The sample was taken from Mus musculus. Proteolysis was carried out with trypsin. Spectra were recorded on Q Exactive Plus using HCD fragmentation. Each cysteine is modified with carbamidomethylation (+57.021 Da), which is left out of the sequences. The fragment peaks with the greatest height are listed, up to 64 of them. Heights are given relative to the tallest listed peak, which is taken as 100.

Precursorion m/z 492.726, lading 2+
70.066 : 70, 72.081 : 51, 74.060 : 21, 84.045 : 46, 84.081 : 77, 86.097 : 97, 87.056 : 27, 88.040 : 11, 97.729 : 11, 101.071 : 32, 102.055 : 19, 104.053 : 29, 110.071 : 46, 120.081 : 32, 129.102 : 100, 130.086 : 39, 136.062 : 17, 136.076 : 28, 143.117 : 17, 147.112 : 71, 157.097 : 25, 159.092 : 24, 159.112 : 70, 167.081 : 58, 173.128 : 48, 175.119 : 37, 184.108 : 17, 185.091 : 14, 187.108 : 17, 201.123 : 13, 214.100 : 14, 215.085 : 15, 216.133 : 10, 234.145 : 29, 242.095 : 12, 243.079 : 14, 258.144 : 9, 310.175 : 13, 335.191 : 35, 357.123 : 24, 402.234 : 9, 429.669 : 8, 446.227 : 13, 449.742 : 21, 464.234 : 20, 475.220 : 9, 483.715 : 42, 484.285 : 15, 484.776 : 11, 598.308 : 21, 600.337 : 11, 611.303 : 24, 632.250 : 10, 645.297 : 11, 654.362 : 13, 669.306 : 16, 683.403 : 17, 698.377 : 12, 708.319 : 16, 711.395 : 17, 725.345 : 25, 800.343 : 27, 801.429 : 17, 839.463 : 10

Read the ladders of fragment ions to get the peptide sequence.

Precursor at m/z 492.726 and 2+, hence neutral mass 983.437 Da.

y ions read from the C-terminal end; the starting point is water plus a proton (19.018):
y1 147.112: +128.094 = K
y2 234.145: +87.033 = S
y3 335.191: +101.046 = T
y4 464.234: +129.043 = E
y5 611.303: +147.069 = F
y6 725.345: +114.042 = N
Difference between MH+ and the last y ion: 259.10 = a gap, perhaps C(+57.02) + V, or M + Q

Sequence with mass gaps: <259.10>NFETSK.

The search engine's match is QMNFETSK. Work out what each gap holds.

QM weighs 259.099, for the gap of 259.10.
The whole peptide comes to 983.438 Da, against 983.437 measured.

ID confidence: confident, 99%
Identified fragments:
74.060,immonium T
84.045,immonium E-H2O
84.081,immonium K-NH3
87.056,immonium N
101.071,a1
102.055,immonium E
104.053,immonium M
120.081,immonium F
129.102,y1-H2O
130.086,y1-NH3
147.112,y1
216.133,y2-H2O
234.145,y2
242.095,b2-H2O
243.079,b2-NH3
335.191,y3
357.123,b3-NH3
446.227,y4-H2O
464.234,y4
483.715,parent-H2O++
611.303,y5
632.250,b5-H2O
708.319,y6-NH3
725.345,y6